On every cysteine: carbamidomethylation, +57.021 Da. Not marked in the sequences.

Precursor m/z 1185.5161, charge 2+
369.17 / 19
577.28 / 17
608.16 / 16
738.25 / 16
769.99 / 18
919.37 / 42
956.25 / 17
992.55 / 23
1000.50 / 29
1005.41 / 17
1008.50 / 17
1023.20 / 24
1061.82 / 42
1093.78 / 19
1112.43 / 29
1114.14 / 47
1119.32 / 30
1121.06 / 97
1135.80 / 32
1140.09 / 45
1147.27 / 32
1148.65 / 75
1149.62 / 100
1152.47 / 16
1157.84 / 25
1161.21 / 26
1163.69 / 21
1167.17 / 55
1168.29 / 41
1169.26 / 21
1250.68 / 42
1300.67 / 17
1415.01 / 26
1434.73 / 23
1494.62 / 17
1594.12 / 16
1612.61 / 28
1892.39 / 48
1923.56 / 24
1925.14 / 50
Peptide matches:
1) [-17.0265]-QTEHEESLALEQENADDTEAK	90%
Precursor error: +1.4 ppm
Backbone bonds with an ion: 4 of 20
Source protein: Uncharacterized protein (KP509_34G055000, A0A8T2QK62)
Order taken from the database: Q1-E5, E6-A9, L10-E11, E13-K21
Assigned peaks: 608.16 [b5] | 919.37 [b8-H2O] | 992.55 [y9] | 1008.50 [b9] | 1250.68 [b11]

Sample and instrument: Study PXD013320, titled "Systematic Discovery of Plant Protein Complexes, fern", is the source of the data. Sample origin: Ceratopteris richardii. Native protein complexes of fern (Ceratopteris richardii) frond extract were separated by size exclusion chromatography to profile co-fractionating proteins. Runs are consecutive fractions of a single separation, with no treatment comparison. Frozen fronds powdered, extracted in Tris/NaCl/NP40 buffer, fractionated by SEC (BioSep SEC-s4000), SP3 bead digestion with trypsin, C18 desalting, Orbitrap Fusion data-dependent CID, 75 min gradient. Sample details: run type: fraction series; material: frond extract; extract: native extract, size exclusion chromatography. Digestion protease: trypsin. Recorded on Orbitrap Fusion. Fragment masses are of low resolution, good to about 0.5 m/z.